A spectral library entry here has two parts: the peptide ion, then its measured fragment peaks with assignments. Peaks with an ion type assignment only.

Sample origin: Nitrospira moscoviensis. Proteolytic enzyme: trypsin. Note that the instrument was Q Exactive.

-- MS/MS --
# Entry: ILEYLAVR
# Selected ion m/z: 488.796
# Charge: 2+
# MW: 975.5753
72.082 1248 imm. V; 84.045 428 imm. E-H2O
86.097 9999 imm. L/I; 102.056 635 imm. E
112.088 255 imm. R-NH3; 136.076 953 imm. Y
143.119 406 internal AV-CO; 158.092 309 y1-NH3
171.113 209 internal AV; 175.119 1413 y1
185.129 122 internal LA; 199.181 2356 a2
215.139 1034 internal LE-CO; 227.176 662 b2
243.134 648 internal LE; 249.161 234 internal YL-CO
257.161 133 y2-NH3; 274.187 120 y2
277.156 136 internal YL; 293.113 146 internal EY
328.199 170 y3-NH3; 345.225 224 y3
406.197 198 internal LEY; 458.308 374 y4
621.374 782 y5; 750.415 1284 y6
863.503 402 y7
Probability correct: 99%

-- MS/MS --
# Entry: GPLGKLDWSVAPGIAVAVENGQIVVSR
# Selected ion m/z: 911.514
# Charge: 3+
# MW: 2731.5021
201.124 481 internal LD-CO; 226.119 1805 internal APG
229.118 580 internal LD; 240.171 3486 a3
242.150 1012 internal QI; 245.125 514 y2-NH3
262.151 4177 y2; 268.166 5888 b3
274.120 601 internal WS; 297.193 374 a4
300.130 476 internal NGQ; 302.113 441 internal DW
325.188 1160 b4; 339.203 7299 internal APGI
341.218 565 internal QIV; 361.220 3586 y3
413.213 349 internal NGQI; 438.272 2763 internal PGIAV
453.287 880 b5; 460.289 3488 y4
509.308 2472 internal PGIAVA; 566.373 768 b6
573.373 1745 y5; 639.846 480 b13++
640.351 502 b13++ 13C; 681.398 1136 b7
701.433 1111 y6; 722.902 377 b15-H2O++
723.399 452 b15-NH3++; 731.910 666 b15++
758.453 4367 y7; 855.471 685 y8-NH3
867.474 1445 b8; 872.496 7133 y8
936.499 725 b9-H2O; 954.507 1294 b9
983.526 915 y9-H2O; 984.519 1507 y9-NH3
1001.538 9472 y9; 1035.561 537 b10-H2O
1053.574 2095 b10; 1083.581 900 y10-NH3
1096.611 624 a11; 1100.608 8495 y10
1106.604 982 b11-H2O; 1124.612 7587 b11
1153.638 470 y11-H2O; 1171.645 9999 y11
1253.696 571 y12-NH3; 1270.713 4113 y12
1278.688 1012 b13; 1324.722 483 y13-NH3
1341.752 3371 y13; 1391.779 479 b14
1462.807 581 b15; 1511.860 562 y15
1608.909 1610 y16
Probability correct: 99%

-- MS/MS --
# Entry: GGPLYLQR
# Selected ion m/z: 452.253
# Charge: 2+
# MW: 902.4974
70.066 9916 imm. P; 84.045 1687 imm. Q-NH3
86.097 9999 imm. L/I; 101.071 1225 imm. Q
112.087 856 imm. R-NH3; 136.075 3034 imm. Y
158.092 526 y1-NH3; 175.118 4331 y1
212.102 981 b3; 303.176 511 y2
416.259 612 y3; 579.324 2815 y4
692.398 1158 y5
Probability correct: 98%